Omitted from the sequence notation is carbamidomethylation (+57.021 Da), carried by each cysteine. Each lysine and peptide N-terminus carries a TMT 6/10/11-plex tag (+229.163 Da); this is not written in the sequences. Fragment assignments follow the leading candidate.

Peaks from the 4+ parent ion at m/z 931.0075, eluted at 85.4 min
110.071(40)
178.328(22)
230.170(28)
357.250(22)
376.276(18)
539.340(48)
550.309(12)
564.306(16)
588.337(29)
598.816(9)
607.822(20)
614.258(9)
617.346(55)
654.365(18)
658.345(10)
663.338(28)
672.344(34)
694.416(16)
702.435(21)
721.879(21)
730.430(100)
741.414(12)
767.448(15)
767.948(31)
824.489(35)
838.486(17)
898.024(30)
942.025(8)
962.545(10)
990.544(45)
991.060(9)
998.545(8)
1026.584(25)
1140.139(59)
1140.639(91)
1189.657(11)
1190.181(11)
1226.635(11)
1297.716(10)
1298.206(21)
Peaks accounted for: 730.430 [b6], 1140.639 [y16^2 iso1], 1140.139 [y16^2], 617.346 [b5], 539.340 [y2], 990.544 [b8], 110.071 [immonium H], 672.344 [b11^2], 663.338 [b11-18^2], 230.170 [whole tag], 721.879 [b12^2], 1298.206 [y19^2 iso1], 702.435 [a6], 607.822 [b10^2], 376.276 [y1], 654.365 [y3], 838.486 [y5], 564.306 [b9^2], 767.448 [y4], 1226.635 [y8], 962.545 [a8], 1297.716 [y19^2], 598.816 [b10-18^2], 614.258 [internal-PYHSE], 942.025 [y12^2]
Peptide call: TAASGIPYHSEVPVSLKEAVCEVALDYK, firm, 99%
Modified residues: only the fixed ones
Error: -1.2 ppm
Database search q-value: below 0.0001
Species: Homo sapiens

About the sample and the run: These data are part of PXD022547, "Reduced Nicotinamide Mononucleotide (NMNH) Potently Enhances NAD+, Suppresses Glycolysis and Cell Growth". The sample was prepared from Homo sapiens. Sample conditions: material: cultured cells. Proteins were cut into peptides with trypsin. Setup: Orbitrap Fusion Lumos, HCD.